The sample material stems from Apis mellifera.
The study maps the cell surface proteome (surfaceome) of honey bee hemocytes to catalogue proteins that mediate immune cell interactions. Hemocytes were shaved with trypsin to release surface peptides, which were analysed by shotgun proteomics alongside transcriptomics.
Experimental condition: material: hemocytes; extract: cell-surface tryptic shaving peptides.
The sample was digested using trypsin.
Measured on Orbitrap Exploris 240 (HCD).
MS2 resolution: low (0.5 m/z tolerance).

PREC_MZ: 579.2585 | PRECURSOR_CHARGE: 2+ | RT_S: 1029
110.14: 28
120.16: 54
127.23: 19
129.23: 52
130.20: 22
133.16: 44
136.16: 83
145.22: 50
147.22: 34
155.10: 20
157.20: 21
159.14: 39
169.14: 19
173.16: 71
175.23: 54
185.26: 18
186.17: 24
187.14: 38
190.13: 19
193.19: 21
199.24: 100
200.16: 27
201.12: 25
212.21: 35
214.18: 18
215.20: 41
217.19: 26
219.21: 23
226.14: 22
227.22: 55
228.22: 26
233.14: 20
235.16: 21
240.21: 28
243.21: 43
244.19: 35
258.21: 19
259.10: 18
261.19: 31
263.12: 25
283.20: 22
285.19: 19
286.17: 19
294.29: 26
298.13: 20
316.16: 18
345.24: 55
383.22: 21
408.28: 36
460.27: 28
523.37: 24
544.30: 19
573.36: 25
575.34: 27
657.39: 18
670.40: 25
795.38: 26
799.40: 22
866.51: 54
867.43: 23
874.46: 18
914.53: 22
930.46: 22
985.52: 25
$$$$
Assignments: 147.22 is y1, 261.19 is y2, 408.28 is y3, 523.37 is y4, 670.40 is y5, 799.40 is y6, 985.52 is y8, 173.16 is b2, 129.23 is y1-H2O, 243.21 is y2-H2O, 155.10 is b2-H2O, 212.21 is b3-H2O, 145.22 is a2, 120.16 is imm. F
Candidate peptides:
#1 ATGEEFDFNK 99%
Mods: none; Elemental formula: C51H72N12O19; Monoisotopic mass: 1156.5037 Da; Explained intensity: 26%; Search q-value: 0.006; Source protein: Rab GDP dissociation inhibitor (411765, A0A7M7R9B8); Observed mass: 1156.502 Da; Order taken from the database: A1-T2, G3-E4